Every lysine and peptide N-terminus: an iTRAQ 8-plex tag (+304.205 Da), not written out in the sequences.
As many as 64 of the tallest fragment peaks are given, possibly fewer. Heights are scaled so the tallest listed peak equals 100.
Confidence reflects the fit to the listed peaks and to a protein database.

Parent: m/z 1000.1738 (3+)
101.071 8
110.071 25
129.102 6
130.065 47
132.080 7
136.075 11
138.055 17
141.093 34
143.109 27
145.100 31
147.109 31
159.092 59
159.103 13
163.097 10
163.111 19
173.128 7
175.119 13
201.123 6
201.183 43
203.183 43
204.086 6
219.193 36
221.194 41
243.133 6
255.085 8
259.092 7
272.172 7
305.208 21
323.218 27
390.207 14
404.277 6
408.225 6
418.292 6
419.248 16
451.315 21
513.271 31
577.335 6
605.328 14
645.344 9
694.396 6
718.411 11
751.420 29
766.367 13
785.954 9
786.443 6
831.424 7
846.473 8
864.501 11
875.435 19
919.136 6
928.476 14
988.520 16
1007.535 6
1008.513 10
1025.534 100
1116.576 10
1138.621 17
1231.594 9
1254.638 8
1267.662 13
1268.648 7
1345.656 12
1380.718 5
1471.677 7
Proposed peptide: PQDTELQDNWSLELPPNVVEGSAR
Confidence in the match: very high, 99%
Modifications: only the fixed ones
Theoretical neutral mass: 2997.4986 Da
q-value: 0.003
Observed mass: 2997.500 Da
Matched peaks:
mz,ion
175.119,y1
390.207,y4
831.424,y8
928.476,y9
1025.534,y10
513.271,y10++
1138.621,y11
1267.662,y12
1380.718,y13
645.344,b3
875.435,b5
988.520,b6
1116.576,b7
1231.594,b8
1345.656,b9
1007.535,y10-H2O
1008.513,y10-NH3
408.225,PPNV internal
101.071,Q immonium
159.092,W immonium
305.208,whole tag

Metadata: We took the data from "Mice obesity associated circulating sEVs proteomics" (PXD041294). Sample conditions: organism: Mus musculus; strain: C57BL/6; material: circulating small extracellular vesicles from blood; extract: ultracentrifugation-purified small extracellular vesicles, tryptic peptides; diet: control diet and high fat diet samples mixed (iTRAQ). Proteins were digested with trypsin. These spectra were measured on Q Exactive.